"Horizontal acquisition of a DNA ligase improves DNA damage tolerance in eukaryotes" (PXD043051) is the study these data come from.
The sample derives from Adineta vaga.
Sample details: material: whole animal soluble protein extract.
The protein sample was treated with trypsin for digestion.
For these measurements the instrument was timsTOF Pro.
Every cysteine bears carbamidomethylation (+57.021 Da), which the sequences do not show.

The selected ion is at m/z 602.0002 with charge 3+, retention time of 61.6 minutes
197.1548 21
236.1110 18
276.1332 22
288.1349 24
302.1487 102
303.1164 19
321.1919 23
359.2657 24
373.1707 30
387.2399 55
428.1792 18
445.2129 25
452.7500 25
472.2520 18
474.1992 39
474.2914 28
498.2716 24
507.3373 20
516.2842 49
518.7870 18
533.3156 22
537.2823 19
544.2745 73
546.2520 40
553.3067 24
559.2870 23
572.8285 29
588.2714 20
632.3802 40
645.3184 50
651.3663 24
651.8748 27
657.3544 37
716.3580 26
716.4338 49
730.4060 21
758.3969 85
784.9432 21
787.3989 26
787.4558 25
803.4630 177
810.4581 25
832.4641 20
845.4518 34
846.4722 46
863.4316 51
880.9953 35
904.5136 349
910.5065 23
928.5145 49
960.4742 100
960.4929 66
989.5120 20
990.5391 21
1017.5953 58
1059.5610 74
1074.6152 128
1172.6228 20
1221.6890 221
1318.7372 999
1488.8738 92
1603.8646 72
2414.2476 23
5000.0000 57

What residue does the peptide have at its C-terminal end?
Lysine [K].

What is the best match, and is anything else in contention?
TVDGIPFGITSNKDVLK 0.99

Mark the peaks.
int. PFG: 302.1487
y3: 359.2657
b4: 373.1707
y4: 474.2914
int. PFGIT: 516.2842
y12-NH3(2+): 651.3663
y6: 716.4338
b8: 787.3989
y7: 803.4630
y8: 904.5136
y9: 1017.5953
y10: 1074.6152
y11: 1221.6890
y12: 1318.7372
y15: 1603.8646

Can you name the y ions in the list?
y3, y4, y6, y7, y8, y9, y10, y11, y12 and y15.

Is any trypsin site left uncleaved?
Cleavage was missed after K13, for a total of 1.

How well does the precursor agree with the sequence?
Computed m/z 601.9999, giving +0.5 ppm error.

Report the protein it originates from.
Protein disulfide-isomerase (EDS130_LOCUS11034, A0A814BDC9, Adineta ricciae), residues 250 to 266; number of other genes with the same peptide: 5.